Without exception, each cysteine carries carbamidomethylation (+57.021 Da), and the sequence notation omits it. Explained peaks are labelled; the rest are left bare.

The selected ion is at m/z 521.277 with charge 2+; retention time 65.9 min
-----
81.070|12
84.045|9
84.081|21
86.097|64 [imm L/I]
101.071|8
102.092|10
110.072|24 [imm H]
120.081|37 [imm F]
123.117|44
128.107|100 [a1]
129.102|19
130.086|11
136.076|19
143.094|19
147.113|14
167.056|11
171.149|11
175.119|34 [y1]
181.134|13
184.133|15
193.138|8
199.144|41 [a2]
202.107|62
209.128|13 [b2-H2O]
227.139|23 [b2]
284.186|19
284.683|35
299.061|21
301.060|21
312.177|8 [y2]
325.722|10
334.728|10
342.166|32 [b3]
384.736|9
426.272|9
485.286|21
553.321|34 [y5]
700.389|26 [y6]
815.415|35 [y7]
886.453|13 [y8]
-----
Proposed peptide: [+42.0106]-LADFGALHR
Assignment confidence: more likely than not, 80%
Other contenders: none
Observed mass: 1040.539 Da

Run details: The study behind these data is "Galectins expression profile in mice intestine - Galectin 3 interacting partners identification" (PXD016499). The sample originates from Mus musculus. The sample: strain: C57BL/6; material: jejunum enterocytes. Proteins were digested with trypsin. Note that fragmentation was by HCD.